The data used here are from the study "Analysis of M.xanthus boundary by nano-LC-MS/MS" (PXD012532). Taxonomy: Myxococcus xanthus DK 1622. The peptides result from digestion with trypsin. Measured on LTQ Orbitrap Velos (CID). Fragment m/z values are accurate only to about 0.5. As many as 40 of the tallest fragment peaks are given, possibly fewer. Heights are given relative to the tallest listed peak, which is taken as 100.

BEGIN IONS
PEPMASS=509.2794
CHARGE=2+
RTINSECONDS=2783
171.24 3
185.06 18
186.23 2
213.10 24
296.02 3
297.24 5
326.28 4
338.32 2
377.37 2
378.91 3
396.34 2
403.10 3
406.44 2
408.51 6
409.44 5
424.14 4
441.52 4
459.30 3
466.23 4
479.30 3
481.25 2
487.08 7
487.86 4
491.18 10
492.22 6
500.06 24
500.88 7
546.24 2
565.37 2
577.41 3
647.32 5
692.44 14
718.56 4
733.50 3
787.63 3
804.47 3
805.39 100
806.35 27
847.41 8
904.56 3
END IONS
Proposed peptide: IVLDEATEK
Estimated confidence: confident, 98%
Mods: none
Calculated mass: 1016.5390 Da
Bond coverage: 5 of 8
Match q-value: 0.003
Species: Myxococcus xanthus
Precursor neutral mass: 1016.544 Da
Matched peaks: a2+ at 185.06; b2+ at 213.10; b3+ at 326.28; y3+ at 377.37; b4+ at 441.52; precursor-H2O++ at 500.06; y5+ at 577.41; y6+ at 692.44; y7+ at 805.39; y7+ isotope at 806.35; y8+ at 904.56